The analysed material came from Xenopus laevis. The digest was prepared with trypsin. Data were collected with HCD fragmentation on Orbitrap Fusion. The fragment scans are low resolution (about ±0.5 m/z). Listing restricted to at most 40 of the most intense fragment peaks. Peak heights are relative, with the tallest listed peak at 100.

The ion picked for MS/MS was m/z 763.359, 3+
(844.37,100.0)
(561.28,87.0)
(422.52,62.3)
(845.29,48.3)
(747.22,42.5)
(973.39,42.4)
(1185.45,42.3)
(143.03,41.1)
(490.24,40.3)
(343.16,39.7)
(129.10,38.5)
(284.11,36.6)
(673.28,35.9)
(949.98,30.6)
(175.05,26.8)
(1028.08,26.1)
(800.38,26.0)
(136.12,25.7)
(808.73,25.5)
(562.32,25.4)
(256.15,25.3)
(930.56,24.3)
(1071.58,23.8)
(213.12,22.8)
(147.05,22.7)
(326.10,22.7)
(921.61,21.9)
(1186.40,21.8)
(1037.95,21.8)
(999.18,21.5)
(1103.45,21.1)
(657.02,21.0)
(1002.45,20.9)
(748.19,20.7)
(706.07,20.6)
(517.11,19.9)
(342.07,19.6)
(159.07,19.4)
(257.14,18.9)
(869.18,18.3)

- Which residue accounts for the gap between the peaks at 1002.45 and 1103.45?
  The gap comes to 101.00. The residue that fits is threonine (T), residue mass 101.05.

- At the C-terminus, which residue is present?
  Arginine, i.e. R.

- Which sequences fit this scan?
  AAASQQDSKDTPDEPWAFPAR
Reliability: 0.99
Close rivals: none in contention

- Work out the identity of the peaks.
  143.03 b2, 159.07 immonium W, 175.05 y1, 326.10 y3-NH3, 343.16 y3, 490.24 y4, 561.28 y5, 562.32 y5 isotope, 747.22 y6, 748.19 y6 isotope, 800.38 y14-NH3^2 or y14-H2O^2, 808.73 y14^2, 844.37 y7, 845.29 y7 isotope, 921.61 y16-H2O^2, 930.56 y16^2, 973.39 y8, 1002.45 b10, 1037.95 y18^2, 1103.45 b11, 1185.45 y10, 1186.40 y10 isotope

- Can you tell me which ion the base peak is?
  m/z 844.37 is labelled y7, which refers to the last 7 residues (PWAFPAR), charge 1+.